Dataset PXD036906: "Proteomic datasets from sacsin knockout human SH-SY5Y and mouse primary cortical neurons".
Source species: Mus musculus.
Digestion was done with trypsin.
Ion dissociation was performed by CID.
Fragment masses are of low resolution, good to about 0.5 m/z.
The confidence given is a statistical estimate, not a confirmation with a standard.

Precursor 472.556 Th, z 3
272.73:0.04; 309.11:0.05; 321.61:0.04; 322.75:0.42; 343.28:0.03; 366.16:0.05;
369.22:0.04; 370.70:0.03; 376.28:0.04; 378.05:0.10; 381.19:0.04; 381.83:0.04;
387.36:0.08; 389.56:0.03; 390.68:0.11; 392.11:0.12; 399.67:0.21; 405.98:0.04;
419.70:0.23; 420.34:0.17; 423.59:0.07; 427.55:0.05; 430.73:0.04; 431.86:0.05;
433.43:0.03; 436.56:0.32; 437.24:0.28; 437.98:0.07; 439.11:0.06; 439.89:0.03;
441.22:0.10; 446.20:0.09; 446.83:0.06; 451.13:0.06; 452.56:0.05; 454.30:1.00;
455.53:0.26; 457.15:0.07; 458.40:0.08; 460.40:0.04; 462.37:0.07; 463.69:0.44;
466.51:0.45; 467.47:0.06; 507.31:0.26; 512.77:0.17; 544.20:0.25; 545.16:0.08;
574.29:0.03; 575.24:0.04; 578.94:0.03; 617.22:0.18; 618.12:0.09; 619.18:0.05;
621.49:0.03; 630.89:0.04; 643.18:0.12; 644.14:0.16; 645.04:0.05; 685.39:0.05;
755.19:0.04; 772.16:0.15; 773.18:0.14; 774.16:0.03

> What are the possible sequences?
[TMT6plex]-ENAVEHDC[Carbamidomethyl]GR
Certainty: confident, 99%

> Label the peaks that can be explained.
392.11 y3 | 644.14 y5 | 322.75 y5++ | 387.36 y6++ | 436.56 y7++ | 544.20 b3 | 643.18 b4 | 772.16 b5 | 512.77 b7++ | 446.20 b6-H2O++ | 466.51 precursor-H2O+++ | 545.16 b3 isotope | 645.04 y5 isotope

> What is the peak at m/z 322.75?
The peak at m/z 322.75 belongs to y5++, i.e. the last 5 residues (HDCGR), charge 2+.